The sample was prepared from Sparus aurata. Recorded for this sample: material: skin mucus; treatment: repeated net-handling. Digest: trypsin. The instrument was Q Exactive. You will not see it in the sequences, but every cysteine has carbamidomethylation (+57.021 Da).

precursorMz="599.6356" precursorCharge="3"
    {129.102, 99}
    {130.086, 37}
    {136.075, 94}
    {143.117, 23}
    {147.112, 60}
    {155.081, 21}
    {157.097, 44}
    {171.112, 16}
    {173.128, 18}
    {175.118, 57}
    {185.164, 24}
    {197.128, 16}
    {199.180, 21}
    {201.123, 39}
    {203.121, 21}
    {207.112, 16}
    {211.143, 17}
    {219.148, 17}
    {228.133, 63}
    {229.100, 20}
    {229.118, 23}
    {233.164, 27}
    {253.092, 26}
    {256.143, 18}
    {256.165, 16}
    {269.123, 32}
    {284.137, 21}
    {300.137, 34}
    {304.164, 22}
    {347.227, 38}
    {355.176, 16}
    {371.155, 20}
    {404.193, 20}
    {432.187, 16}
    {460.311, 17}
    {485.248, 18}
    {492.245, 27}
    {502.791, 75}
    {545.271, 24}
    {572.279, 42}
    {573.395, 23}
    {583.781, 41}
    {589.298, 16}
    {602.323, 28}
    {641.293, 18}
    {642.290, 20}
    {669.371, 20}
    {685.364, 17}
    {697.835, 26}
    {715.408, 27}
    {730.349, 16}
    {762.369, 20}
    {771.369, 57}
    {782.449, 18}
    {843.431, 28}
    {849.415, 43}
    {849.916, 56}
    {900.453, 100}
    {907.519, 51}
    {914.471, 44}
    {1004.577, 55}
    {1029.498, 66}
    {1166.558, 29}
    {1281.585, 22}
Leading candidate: VGVFLDHEGGTLSFYR
Match confidence: high
Elemental formula: C83H121N21O24
Monoisotopic mass: 1795.8893 Da
Mass error: -2.4 ppm
Bond coverage: 13 of 15
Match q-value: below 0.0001
Measured neutral mass: 1795.885 Da
Marked peaks: 175.118: y1, 485.248: y3, 572.279: y4, 685.364: y5, 843.431: y7, 900.453: y8, 1029.498: y9, 1166.558: y10, 583.781: y10++, 1281.585: y11, 641.293: y11++, 697.835: y12++, 771.369: y13++, 849.415: y15++, 157.097: b2, 256.165: b3, 762.369: y13-H2O++, 129.102: a2, 304.164: GVF internal, 136.075: imm. Y, 849.916: y15++ M+1